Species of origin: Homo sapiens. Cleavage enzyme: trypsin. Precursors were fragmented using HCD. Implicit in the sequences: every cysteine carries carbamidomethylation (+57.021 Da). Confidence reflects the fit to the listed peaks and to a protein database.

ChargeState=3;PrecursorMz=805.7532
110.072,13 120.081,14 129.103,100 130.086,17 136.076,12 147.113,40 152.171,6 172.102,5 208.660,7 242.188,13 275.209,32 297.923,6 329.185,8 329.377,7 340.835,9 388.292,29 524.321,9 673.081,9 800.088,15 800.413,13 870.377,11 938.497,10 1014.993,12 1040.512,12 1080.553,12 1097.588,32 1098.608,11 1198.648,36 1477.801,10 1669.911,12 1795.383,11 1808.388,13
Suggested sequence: YIRELQYNHTGTQFFEIKK (probable, 90%)
Mods: none
Formula: C112H167N29O31
Share of listed intensity explained: 68%
Cleavages seen: 6 of 18
From protein: Tubulinyl-Tyr carboxypeptidase 1 (VASH1, Q7L8A9)
Location: 128-146
Species: Homo sapiens
Order not shown by the fragments: Y1-N8, G11-E16
Peaks accounted for:
110.072,13 [imm. H] 120.081,14 [imm. F] 129.103,100 [y(1)-H2O] 130.086,17 [y(1)-NH3] 136.076,12 [imm. Y] 147.113,40 [y(1)] 152.171,6 [n/a] 172.102,5 [n/a] 208.660,7 [n/a] 242.188,13 [int IK] 275.209,32 [y(2)] 297.923,6 [n/a] 329.185,8 [b(5)-H2O 2+] 329.377,7 [n/a] 340.835,9 [n/a] 388.292,29 [y(3)] 524.321,9 [n/a] 673.081,9 [n/a] 800.088,15 [prec-NH3 3+] 800.413,13 [n/a] 870.377,11 [n/a] 938.497,10 [n/a] 1014.993,12 [n/a] 1040.512,12 [n/a] 1080.553,12 [b(8)] 1097.588,32 [y(9)] 1098.608,11 [n/a] 1198.648,36 [y(10)] 1477.801,10 [n/a] 1669.911,12 [n/a] 1795.383,11 [n/a] 1808.388,13 [n/a]